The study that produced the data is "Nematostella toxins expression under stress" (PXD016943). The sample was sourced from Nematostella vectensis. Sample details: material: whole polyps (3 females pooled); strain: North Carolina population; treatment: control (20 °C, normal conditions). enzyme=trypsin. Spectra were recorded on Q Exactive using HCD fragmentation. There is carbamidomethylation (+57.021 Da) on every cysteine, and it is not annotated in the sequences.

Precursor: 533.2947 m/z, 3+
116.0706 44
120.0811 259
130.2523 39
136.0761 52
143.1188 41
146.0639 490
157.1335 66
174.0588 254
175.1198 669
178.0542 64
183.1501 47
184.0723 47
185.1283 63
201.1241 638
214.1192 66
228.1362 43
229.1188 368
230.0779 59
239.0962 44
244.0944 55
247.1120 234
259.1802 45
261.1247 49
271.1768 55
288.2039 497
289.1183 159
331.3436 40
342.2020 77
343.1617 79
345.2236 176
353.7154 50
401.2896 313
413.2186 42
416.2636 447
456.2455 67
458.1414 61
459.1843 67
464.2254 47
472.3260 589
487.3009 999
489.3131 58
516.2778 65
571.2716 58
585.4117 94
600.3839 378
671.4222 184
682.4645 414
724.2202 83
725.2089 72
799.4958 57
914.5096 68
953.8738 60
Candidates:
1) DLINDLDQALAAAVR 99%
Mods: none | Elemental formula: C68H116N20O24 | Cleavages seen: 11 of 14 | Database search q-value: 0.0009 | Taxon: Nematostella vectensis
Identified fragments:
  175.1198 y1 +R
  345.2236 y3 +AV
  416.2636 y4 +A
  487.3009 y5 +A
  600.3839 y6 +L
  671.4222 y7 +A
  914.5096 y9 +DQ
  229.1188 b2 +DL
  342.2020 b3 +I
  456.2455 b4 +N
  571.2716 b5 +D
  201.1241 a2
  157.1335 internal-AL-CO
  185.1283 internal-AL
  214.1192 internal-AAA
  228.1362 internal-IN
  230.0779 internal-ND
  244.0944 internal-DQ
  343.1617 internal-IND